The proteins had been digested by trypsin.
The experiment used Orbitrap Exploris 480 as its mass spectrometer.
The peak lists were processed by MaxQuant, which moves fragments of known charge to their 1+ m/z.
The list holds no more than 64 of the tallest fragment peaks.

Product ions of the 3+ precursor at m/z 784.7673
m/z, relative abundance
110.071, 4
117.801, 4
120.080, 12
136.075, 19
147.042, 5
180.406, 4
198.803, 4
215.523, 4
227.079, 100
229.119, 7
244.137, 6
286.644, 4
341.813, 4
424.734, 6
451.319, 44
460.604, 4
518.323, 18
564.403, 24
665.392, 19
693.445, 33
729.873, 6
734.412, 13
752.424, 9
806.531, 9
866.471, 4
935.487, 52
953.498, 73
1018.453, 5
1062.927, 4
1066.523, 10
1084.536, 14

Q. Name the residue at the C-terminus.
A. Lysine [K].

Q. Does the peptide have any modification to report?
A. Yes, this peptide carries a TMTpro tag on the N-terminus, oxidation on M8 and a TMTpro tag on K16.

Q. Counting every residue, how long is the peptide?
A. The peptide has 16 residues.

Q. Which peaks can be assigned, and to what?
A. [(120.080, "imm F"), (136.075, "imm Y"), (229.119, "int LD"), (451.319, "y1"), (518.323, "b3"), (564.403, "y2"), (665.392, "b4"), (693.445, "y3"), (734.412, "b5-H2O"), (752.424, "b5"), (806.531, "y4"), (866.471, "b6"), (1066.523, "b8-H2O"), (1084.536, "b8")]

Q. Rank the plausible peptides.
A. (tmtpro)-GGVFSNAM(ox)LDAYIELK(tmtpro)
ID confidence: 0.99
Competing matches: none

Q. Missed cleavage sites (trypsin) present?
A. It has none.

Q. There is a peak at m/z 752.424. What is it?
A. Peak m/z 752.424 -> b5: the first 5 residues (GGVFS), charge 1+.

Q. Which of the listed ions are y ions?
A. y1, y2, y3 and y4.

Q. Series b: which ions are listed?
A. b3, b4, b5, b6 and b8.